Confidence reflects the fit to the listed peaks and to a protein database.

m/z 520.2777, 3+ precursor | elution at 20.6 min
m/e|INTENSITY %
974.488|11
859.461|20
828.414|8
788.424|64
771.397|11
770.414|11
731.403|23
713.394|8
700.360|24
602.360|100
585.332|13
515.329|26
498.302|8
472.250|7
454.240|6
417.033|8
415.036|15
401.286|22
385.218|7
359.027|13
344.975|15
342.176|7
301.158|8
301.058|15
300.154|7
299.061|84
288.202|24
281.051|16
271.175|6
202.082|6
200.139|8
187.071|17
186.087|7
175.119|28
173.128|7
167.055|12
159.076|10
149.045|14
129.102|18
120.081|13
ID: AKNASLDAGESNLIR [0.99]
Calculated mass: 1557.8111 Da
Mass error: +0.1 ppm
Bonds covered: 12 of 14
Neutral mass: 1557.811 Da
Ions assigned:
159.076,internal AS
175.119,y1
186.087,internal NA
187.071,internal DA
200.139,b2
202.082,internal SN
271.175,y2-NH3
288.202,y2
300.154,internal LDA
385.218,b4
401.286,y3
454.240,b5-H2O
472.250,b5
498.302,y4-NH3
515.329,y4
585.332,b6
602.360,y5
700.360,b7
713.394,y6-H2O
731.403,y6
770.414,y7-H2O
771.397,b8
788.424,y7
828.414,b9
859.461,y8
974.488,y9

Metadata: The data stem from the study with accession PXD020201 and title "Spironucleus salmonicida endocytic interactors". This one is from Spironucleus salmonicida. Recorded for this sample: extract: native anti-HA co-immunoprecipitation eluate. Protein digestion was performed with trypsin. Instrument = Orbitrap Fusion Lumos.